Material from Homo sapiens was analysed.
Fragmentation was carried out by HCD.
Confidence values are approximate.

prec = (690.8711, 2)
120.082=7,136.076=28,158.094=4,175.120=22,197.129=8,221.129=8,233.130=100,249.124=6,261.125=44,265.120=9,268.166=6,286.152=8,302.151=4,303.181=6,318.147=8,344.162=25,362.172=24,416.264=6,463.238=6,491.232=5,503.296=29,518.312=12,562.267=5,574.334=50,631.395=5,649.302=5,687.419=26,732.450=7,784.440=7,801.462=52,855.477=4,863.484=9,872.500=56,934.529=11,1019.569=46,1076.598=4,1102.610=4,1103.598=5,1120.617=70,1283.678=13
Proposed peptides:
1. PYTFANLASLQR [0.99]
Modified residues: none
Formula: C63H97N17O18
Calculated mass: 1379.7197 Da
Explained intensity: 89%
Source protein: Transforming growth factor beta activator LRRC32 (LRRC32, Q14392)
Protein positions: 403-414
Species: Homo sapiens
Precursor neutral mass: 1379.728 Da
Order taken from the database: none
Peak labels: 233.130 (a2), 1120.617 (y10), 872.500 (y8), 801.462 (y7), 574.334 (y5), 1019.569 (y9), 261.125 (b2), 503.296 (y4), 136.076 (immonium Y), 687.419 (y6), 344.162 (b3-18), 362.172 (b3), 175.120 (y1), 1283.678 (y11), 265.120 (internal YT), 221.129 (internal TF-28), 286.152 (y2-17), 120.082 (immonium F), 784.440 (y7-17), 416.264 (y3), 303.181 (y2), 249.124 (internal TF), 562.267 (b5-18), 1103.598 (y10-17), 491.232 (b4-18), 158.094 (y1-17), 855.477 (y8-17), 1102.610 (y10-18)